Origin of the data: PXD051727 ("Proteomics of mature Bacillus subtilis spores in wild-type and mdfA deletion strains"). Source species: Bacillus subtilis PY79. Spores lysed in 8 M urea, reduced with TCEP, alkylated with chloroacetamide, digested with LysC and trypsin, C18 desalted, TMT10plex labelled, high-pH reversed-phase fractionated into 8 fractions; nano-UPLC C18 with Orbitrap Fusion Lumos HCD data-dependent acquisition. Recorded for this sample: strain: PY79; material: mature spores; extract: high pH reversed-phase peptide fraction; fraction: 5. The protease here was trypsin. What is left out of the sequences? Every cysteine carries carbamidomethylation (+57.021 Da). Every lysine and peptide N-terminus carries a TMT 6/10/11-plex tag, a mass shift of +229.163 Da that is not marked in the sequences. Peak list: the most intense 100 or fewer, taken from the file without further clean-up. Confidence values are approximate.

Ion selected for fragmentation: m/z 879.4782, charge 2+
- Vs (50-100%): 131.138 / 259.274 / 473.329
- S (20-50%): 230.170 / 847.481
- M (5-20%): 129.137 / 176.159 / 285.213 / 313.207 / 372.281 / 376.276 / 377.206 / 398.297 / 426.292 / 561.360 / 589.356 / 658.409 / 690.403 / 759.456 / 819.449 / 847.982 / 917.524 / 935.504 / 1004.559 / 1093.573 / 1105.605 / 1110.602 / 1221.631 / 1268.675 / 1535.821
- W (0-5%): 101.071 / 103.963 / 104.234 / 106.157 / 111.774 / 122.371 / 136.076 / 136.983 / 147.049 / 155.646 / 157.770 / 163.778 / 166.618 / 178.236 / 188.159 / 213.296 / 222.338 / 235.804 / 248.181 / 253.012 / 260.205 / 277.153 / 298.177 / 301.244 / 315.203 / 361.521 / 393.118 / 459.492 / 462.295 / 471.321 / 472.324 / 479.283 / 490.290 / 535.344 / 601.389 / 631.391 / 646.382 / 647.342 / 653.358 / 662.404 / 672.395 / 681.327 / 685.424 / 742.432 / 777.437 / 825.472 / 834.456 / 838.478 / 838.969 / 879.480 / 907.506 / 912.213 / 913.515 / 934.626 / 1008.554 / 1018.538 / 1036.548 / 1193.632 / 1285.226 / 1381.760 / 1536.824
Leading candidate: M(ox)IYTSGTTGQPK, 99%
Mass error: -0.9 ppm
Bonds covered: 10 of 11
Observed mass: 1756.942 Da
Ion assignments:
- y1 +K, 376.276
- y2 +P, 473.329
- y3 +Q, 601.389
- y4 +G, 658.409
- y5 +T, 759.456
- y7 +GT, 917.524
- y8 +S, 1004.559
- y9 +T, 1105.605
- y10 +Y, 1268.675
- y11 +I, 1381.760
- b1 +M(ox), 377.206
- b2 +I, 490.290
- b3 +Y, 653.358
- y5-NH3, 742.432
- b2-CH4SO, 426.292
- b3-CH4SO, 589.356
- b4-CH4SO, 690.403
- b5-CH4SO, 777.437
- b6-CH4SO, 834.456
- b7-CH4SO, 935.504
- b8-CH4SO, 1036.548
- b9-CH4SO, 1093.573
- b10-CH4SO, 1221.631
- a2, 462.295
- precursor-CH4SO++, 847.481
- precursor++, 879.480
- imm. Q, 101.071
- imm. Y, 136.076
- tag ion, 230.170
- tag reporter, 129.137
- tag reporter, 131.138
- precursor-CH4SO++ iso1, 847.982